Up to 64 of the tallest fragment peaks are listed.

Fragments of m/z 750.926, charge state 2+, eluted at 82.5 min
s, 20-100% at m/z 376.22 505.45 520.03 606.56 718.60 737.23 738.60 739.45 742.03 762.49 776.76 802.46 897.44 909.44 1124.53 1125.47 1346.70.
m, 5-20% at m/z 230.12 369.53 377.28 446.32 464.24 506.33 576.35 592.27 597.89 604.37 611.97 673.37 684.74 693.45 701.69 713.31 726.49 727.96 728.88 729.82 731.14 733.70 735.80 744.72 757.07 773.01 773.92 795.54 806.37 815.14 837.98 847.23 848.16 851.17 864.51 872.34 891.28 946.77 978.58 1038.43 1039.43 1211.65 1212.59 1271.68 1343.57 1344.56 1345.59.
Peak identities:
- y1, 376.22
- y2, 505.45
- y3, 604.37
- y5, 762.49
- y6, 909.44
- y8, 1124.53
- b2, 464.24
- b3, 592.27
- b6, 897.44
- b8, 1125.47
- b2-H2O, 446.32
- b7-H2O, 978.58
- p-H2O++, 742.03
- y2 iso1, 506.33
Best candidate: (+229.16)-FSQFGTVEK(+229.16)
Estimated confidence: confident
PTMs: a TMT 6/10/11-plex tag on the N-terminus and a TMT 6/10/11-plex tag on K9; Formula: C64[13C]8H111N13[15N]2O19; Matched intensity: 32%; Cleavages seen: 7 of 8; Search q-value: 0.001; Protein: Heterogeneous nuclear ribonucleoprotein A0 (HNRNPA0, Q13151); Location: 118-126; Specificity: one end was not made by the enzyme

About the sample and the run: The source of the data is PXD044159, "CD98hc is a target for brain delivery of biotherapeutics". Species of origin: Homo sapiens. Proteins were subjected to digestion with trypsin. Data were collected with CID fragmentation on Orbitrap Fusion. Fragment tolerance: 0.5 m/z.